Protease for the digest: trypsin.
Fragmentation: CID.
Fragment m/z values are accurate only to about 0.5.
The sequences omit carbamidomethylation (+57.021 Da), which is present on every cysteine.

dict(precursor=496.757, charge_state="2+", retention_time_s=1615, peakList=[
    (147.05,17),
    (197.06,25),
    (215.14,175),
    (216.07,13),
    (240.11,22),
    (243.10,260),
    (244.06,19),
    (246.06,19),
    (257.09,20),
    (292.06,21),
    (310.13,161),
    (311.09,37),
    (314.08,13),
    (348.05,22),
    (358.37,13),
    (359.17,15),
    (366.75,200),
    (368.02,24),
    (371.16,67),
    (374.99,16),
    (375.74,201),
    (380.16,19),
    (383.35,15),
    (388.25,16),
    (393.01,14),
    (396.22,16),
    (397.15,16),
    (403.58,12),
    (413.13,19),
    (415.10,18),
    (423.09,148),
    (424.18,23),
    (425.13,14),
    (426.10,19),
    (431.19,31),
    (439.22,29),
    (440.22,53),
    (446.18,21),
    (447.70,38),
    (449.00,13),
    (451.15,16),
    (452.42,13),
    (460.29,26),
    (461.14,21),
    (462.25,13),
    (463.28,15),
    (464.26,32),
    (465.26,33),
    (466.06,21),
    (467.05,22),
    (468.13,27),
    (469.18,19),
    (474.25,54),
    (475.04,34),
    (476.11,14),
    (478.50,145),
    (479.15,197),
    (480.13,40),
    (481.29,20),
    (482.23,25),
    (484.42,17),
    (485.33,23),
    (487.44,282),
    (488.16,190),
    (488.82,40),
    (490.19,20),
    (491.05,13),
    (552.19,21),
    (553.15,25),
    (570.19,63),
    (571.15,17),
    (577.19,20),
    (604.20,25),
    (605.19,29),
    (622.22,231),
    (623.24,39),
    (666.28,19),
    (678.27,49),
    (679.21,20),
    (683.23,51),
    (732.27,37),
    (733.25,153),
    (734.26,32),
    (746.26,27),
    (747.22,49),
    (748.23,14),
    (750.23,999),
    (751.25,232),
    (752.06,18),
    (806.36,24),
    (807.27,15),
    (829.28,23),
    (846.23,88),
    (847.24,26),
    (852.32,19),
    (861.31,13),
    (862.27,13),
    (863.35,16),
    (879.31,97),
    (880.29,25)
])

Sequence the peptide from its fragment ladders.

Precursor m/z = 496.757, charge = 2+, neutral mass = 991.499 Da.

The y series goes from the C-terminus, and its starting value is water plus a proton (19.018):
y2 310.13: +291.11 = possibly C(+57.02) + M, or K/Q + Y (order not shown)
y3 423.09: +112.96 = L/I
y5 622.22: +199.13 = possibly A + K/Q (order not shown)
y6 750.23: +128.01 = K/Q
y7 879.31: +129.08 = E
Between the last y ion and the whole peptide (MH+): 113.20 = L/I

Reading from the N-terminal end, the b series starts at a proton (1.007):
b2 243.10: +242.09 = possibly E + L/I, or K/Q + N (order not shown)
b3 371.16: +128.06 = K/Q
b5 570.19: +199.03 = possibly A + K/Q (order not shown)
b6 683.23: +113.04 = L/I
b7 846.23: +163.00 = perhaps Y
Remainder from the last b ion to MH+ minus water: 128.27 = K/Q

From these steps alone: LE(K/Q)[199.03]L[163.00](K/Q). L stands for leucine or isoleucine, which have the same mass.

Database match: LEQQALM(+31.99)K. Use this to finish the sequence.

QA accounts for the 199.03 gap (calc. 199.096).
M(+31.99) accounts for the 163.00 gap (calc. 163.030).
The peptide's calculated mass is 991.501 Da.

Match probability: 90%
Peak labels: [(750.23, "y6"), (487.44, "precursor-H2O(2+)"), (243.10, "b2"), (751.25, "y6 iso1"), (622.22, "y5"), (375.74, "y6(2+)"), (215.14, "a2"), (310.13, "y2"), (733.25, "y6-NH3"), (423.09, "y3"), (879.31, "y7"), (846.23, "b7"), (371.16, "b3"), (570.19, "b5"), (683.23, "b6"), (623.24, "y5 iso1"), (732.27, "y6-H2O"), (734.26, "y6-NH3 iso1"), (605.19, "y5-NH3"), (847.24, "b7 iso1"), (553.15, "b5-NH3"), (880.29, "y7 iso1"), (604.20, "y5-H2O"), (829.28, "b7-NH3"), (424.18, "y3 iso1"), (292.06, "y2-H2O"), (552.19, "b5-H2O"), (571.15, "b5 iso1")]